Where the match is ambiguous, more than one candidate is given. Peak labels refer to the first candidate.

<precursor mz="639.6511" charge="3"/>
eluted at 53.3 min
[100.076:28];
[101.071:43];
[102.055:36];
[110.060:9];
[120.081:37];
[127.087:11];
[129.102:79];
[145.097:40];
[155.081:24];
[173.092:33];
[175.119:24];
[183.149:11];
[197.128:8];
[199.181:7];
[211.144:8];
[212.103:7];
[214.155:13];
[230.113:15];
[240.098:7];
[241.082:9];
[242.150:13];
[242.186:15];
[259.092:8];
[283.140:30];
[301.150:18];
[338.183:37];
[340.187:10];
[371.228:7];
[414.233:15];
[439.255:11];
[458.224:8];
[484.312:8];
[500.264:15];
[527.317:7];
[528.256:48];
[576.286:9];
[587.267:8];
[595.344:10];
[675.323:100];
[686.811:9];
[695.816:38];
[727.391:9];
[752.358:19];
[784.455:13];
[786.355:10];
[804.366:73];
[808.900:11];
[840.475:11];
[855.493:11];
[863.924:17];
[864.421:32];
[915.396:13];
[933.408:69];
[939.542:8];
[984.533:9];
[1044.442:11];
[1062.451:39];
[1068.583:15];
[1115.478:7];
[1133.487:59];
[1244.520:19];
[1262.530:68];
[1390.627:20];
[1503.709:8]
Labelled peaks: y(1) +R = 175.119, y(2) +Y = 338.183, y(3) +W(+3.99) = 528.256, y(4) +F = 675.323, y(5) +E = 804.366, y(6) +E = 933.408, y(7) +E = 1062.451, y(8) +A = 1133.487, y(9) +E = 1262.530, y(10) +K = 1390.627, y(10)++ = 695.816, y(11) +L = 1503.709, y(11)++ = 752.358, y(12)++ +L = 808.900, b(2) +AT = 173.092, b(3) +Q = 301.150, b(4) +L = 414.233, b(5) +L = 527.317, b(7) +KE = 784.455, b(8) +A = 855.493, b(9) +E = 984.533, y(5)-H2O = 786.355, y(6)-H2O = 915.396, y(7)-H2O = 1044.442, y(8)-H2O = 1115.478, y(9)-H2O = 1244.520, y(10)-H2O++ = 686.811, y(13)-H2O++ = 863.924, y(13)-NH3++ = 864.421, b(2)-H2O = 155.081, b(3)-H2O = 283.140, a(2) = 145.097, int(TQ-H2O) = 212.103, int(QL-CO) = 214.155, int(TQ) = 230.113, int(EE-H2O) = 241.082, int(QL) = 242.150, int(LK) = 242.186, int(EE) = 259.092, int(LKE) = 371.228, int(KEAE) = 458.224, int(LLKE) = 484.312, imm Q = 101.071, imm E = 102.055, imm F = 120.081
Leading candidate: ATQLLKEAEEEFW(+3.99)YR, probability 90%
Modified residues: oxidation to kynurenine on W13
Formula: C87H129N21O28
Calculated monoisotopic mass: 1915.9316 Da
Mass error: -0.1 ppm
Matched intensity: 81%
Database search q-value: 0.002
Protein match: NADH dehydrogenase [ubiquinone] 1 beta subcomplex subunit 9 (NDUFB9, Q9Y6M9)
Position in protein: 60-74

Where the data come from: Sampled organism(s): Homo sapiens. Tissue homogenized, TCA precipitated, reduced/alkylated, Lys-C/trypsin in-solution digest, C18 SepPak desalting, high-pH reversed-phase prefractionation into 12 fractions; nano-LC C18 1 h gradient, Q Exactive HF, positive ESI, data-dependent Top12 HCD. The sample: material: right atrium biopsy; clinical group: mitral valve regurgitation; fraction: 1. Proteolysis was carried out with trypsin. Spectra were acquired by HCD fragmentation.